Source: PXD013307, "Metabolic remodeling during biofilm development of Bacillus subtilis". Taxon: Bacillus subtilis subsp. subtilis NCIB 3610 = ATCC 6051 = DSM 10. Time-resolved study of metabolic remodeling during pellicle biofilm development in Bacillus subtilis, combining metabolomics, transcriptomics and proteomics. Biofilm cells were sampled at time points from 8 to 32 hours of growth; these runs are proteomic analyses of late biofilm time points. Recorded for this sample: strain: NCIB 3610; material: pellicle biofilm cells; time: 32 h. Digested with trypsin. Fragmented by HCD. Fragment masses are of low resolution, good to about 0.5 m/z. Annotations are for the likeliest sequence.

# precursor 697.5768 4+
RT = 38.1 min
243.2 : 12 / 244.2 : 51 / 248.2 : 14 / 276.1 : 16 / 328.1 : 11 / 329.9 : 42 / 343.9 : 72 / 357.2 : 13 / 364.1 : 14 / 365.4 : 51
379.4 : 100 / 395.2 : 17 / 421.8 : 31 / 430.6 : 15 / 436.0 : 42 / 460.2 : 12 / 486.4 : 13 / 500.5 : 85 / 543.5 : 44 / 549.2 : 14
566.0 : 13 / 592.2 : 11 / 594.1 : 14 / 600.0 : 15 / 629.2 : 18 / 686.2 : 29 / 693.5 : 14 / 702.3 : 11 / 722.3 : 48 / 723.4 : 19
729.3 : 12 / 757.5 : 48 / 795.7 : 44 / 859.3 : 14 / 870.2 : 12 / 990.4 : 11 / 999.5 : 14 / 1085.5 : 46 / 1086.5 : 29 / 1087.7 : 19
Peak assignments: y2 248.2; y3 395.2; y6 722.3; y7 859.3; y9 1085.5; y10(2+) 600.0; y13(2+) 757.5; b4 549.2; b5 686.2; b5(2+) 343.9; b6(2+) 379.4; b7 870.2; b7(2+) 436.0; b8 999.5; b8(2+) 500.5; b9(2+) 566.0; b10(2+) 594.1; b12(2+) 702.3; b14(2+) 795.7; y6+i 723.4; y9+i 1086.5
Call: NYRDHAIEMGSEADIPEHPMVFTK, 99%
Formula: C121H183N33O39S2; Monoisotopic mass: 2786.2792 Da; Precursor error: -0.4 ppm; Bonds covered: 15 of 23; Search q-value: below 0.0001